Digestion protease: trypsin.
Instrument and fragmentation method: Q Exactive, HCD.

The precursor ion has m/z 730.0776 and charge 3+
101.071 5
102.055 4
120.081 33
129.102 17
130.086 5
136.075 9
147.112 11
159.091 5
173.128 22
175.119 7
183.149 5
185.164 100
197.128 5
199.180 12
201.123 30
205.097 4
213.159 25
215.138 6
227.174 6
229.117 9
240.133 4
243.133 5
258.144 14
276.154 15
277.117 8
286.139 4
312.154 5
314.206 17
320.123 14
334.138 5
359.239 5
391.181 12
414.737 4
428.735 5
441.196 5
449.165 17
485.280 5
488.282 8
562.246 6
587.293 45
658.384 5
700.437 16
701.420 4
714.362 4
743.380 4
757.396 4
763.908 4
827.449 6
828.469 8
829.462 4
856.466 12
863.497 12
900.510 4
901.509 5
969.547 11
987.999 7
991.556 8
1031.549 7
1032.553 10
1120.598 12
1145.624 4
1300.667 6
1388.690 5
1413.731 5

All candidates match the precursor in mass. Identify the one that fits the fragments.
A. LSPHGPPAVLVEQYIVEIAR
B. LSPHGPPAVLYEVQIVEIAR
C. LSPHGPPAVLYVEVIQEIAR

A. b and y ions matched to peaks: 13 for A, 10 for B and 9 for C.

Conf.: confident, 99%
What each peak is: 201.12 [b2], 173.13 [a2], 700.44 [y6], 856.47 [b9], 863.50 [y7], 1120.60 [y9], 969.55 [b10], 136.08 [immonium Y], 991.56 [y8], 828.47 [a9], 488.28 [y4], 175.12 [y1], 359.24 [y3], 428.74 [b9++], 485.28 [b10++], 101.07 [immonium Q], 757.40 [b8], 102.06 [immonium E]